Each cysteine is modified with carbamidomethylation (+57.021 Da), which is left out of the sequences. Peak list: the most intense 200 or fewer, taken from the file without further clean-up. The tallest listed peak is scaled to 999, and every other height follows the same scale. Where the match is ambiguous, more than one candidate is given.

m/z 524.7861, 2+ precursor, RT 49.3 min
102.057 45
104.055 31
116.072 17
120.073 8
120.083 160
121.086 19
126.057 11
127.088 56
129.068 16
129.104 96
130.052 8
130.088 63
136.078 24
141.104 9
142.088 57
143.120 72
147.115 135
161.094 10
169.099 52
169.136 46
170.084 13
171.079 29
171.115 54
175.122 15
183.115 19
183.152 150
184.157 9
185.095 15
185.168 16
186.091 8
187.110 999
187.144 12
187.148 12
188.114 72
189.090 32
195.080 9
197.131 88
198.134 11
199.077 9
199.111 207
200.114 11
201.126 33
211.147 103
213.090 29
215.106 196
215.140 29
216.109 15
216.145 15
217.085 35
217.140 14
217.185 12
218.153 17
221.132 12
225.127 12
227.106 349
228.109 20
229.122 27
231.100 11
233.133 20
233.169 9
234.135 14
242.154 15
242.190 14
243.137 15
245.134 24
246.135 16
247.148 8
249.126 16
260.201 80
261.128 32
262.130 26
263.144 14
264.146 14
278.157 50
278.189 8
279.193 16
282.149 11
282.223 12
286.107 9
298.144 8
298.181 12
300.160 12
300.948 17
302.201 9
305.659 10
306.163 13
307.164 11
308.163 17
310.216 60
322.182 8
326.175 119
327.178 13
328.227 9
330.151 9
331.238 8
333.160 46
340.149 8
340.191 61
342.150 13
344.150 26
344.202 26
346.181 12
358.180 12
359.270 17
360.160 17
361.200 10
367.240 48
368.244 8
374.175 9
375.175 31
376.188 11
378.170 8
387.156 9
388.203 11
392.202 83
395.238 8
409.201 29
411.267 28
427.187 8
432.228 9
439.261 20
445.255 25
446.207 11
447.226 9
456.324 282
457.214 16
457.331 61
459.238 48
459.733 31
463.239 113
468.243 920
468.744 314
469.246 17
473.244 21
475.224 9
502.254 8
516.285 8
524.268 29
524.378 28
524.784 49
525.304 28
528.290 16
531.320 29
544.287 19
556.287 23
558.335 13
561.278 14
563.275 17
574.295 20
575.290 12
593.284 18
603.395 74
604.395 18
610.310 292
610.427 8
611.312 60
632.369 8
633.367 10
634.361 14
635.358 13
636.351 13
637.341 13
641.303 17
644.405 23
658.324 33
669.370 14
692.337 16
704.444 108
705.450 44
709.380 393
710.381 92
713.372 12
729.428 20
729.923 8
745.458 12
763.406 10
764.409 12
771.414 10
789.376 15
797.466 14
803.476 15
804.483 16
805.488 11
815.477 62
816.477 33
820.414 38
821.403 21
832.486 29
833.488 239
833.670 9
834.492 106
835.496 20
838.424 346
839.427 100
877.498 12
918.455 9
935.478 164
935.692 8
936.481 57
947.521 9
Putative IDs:
* LPEVFANMK (prob. 0.99)
Modified residues: none | Molecular formula: C48H77N11O13S | Theoretical neutral mass: 1047.5423 Da | Intensity explained: 52% | Cleavages seen: 8 of 8 | Neutral mass: 1047.558 Da | Residues whose order the peaks leave open: none
What each peak is: 102.06 imm(E) | 104.06 imm(M) | 120.08 imm(F) | 121.09 imm(F) 13C | 129.10 y1-18 | 130.09 y1-17 | 147.12 y1 | 183.15 a2 | 184.16 a2 13C | 186.09 int. AN | 199.11 int. PE-28 | 200.11 int. PE-28 13C | 201.13 int. EV-28 | 211.15 b2 | 227.11 int. PE | 228.11 int. PE 13C | 229.12 int. EV | 247.15 int. VF | 261.13 y2-17 | 278.16 y2 | 305.66 y5^2 | 308.16 int. PEV-18 | 322.18 b3-18 | 326.18 int. PEV | 327.18 int. PEV 13C | 333.16 int. FAN | 340.19 b3 | 375.18 y3-17 | 392.20 y3 | 411.27 a4 | 432.23 int. VFAN | 439.26 b4 | 459.24 y8-18^2 | 459.73 y8-17^2 | 463.24 y4 | 468.24 y8^2 | 468.74 y8^2 13C | 469.25 y8^2 13C2 | 473.24 int. PEVF | 524.78 parent^2 | 544.29 int. PEVFA | 593.28 y5-17 | 610.31 y5 | 611.31 y5 13C | 658.32 int. PEVFAN | 709.38 y6 | 710.38 y6 13C | 771.41 b7 | 820.41 y7-18 | 821.40 y7-17 | 838.42 y7 | 839.43 y7 13C | 918.46 y8-17 | 935.48 y8 | 936.48 y8 13C
Probable second peptide in the scan: DVETFPVIK (2+, m/z 524.30): 215.11 b2 | 260.20 y2 | 344.15 b3 | 359.27 y3 | 456.32 y4 | 603.40 y5 | 704.44 y6 | 833.49 y7

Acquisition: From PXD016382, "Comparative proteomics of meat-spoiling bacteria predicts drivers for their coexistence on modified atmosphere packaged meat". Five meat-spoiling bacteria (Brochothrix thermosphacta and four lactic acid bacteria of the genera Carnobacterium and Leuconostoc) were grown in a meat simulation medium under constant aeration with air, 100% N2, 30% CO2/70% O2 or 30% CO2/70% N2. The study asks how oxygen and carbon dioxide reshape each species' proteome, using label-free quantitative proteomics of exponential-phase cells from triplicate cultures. Conditions of this sample: material: bacterial cells; medium: meat simulation medium; time: exponential growth phase. Digestion of the proteins employed trypsin. Acquisition: HCD on Q Exactive HF-X.